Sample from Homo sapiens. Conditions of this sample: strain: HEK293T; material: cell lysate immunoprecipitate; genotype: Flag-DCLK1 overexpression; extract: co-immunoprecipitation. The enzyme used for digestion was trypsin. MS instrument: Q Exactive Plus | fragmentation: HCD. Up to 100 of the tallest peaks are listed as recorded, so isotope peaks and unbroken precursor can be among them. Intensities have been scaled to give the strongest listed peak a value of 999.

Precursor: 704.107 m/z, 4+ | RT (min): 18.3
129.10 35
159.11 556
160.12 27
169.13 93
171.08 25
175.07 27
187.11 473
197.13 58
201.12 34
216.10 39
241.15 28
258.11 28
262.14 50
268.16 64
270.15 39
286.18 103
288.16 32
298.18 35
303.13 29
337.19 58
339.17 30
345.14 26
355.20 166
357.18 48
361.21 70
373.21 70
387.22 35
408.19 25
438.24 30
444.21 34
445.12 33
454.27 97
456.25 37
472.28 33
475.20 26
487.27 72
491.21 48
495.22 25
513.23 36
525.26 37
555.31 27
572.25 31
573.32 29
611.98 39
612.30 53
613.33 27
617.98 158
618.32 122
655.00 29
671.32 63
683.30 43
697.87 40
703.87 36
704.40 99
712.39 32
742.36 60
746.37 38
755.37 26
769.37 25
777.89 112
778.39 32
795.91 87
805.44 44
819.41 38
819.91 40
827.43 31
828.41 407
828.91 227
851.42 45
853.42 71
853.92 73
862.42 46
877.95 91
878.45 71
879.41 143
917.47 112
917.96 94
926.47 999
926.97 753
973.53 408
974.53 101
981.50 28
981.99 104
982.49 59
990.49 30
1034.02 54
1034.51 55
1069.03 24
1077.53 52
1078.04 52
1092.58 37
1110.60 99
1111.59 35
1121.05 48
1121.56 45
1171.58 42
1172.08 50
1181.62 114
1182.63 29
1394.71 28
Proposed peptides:
#1 SVVSVTSSSQPVTC[Carbamidomethyl]NVAHPATNTKVDK, probability 99%
Intensity explained: 83%; Bond coverage: 19 of 26; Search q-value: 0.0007; Neutral mass: 2812.399 Da; Residues the ladder does not order: S1-V2, N15-V16, P19-A20, T21-K24, D26-K27
Peak annotations:
- 129.10: y1-H2O
- 159.11: a2
- 160.12: a2 M+1
- 169.13: int(PV-CO)
- 175.07: int(SS)
- 187.11: b2
- 197.13: int(PV)
- 201.12: int(VT)
- 216.10: int(SQ)
- 262.14: y2
- 268.16: b3-H2O
- 270.15: int(PAT)
- 286.18: b3
- 288.16: int(SVT)
- 298.18: int(PVT)
- 303.13: int(SSQ)
- 355.20: b4-H2O
- 361.21: y3
- 373.21: b4
- 387.22: int(VSVT)
- 454.27: b5-H2O
- 472.28: b5
- 475.20: int(VTC[Carbamidomethyl]N)
- 487.27: y9++
- 555.31: b6-H2O
- 573.32: b6
- 613.33: int(PATNTK)
- 617.98: y17+++
- 618.32: y17+++ M+1
- 671.32: int(PVTC[Carbamidomethyl]NV)
- 697.87: y13++
- 769.37: y14-NH3++
- 777.89: y14++
- 778.39: y14++ M+1
- 805.44: y7
- 819.41: y15-H2O++
- 819.91: y15-H2O++ M+1
- 828.41: y15++
- 828.91: y15++ M+1
- 851.42: b25+++
- 877.95: y16++
- 878.45: y16++ M+1
- 917.47: y17-H2O++
- 917.96: y17-H2O++ M+1
- 926.47: y17++
- 926.97: y17++ M+1
- 973.53: y9
- 974.53: y9 M+1
- 981.50: y18-H2O++
- 981.99: y18-NH3++
- 982.49: y18-NH3++ M+1
- 990.49: y18++
- 1034.02: y19++
- 1034.51: y19++ M+1
- 1069.03: y20-NH3++
- 1077.53: y20++
- 1078.04: y20++ M+1
- 1092.58: y10-H2O
- 1110.60: y10
- 1111.59: y10 M+1
- 1121.05: y21++
- 1121.56: y21++ M+1
- 1171.58: y22++
- 1172.08: y22++ M+1
- 1181.62: y11
- 1182.63: y11 M+1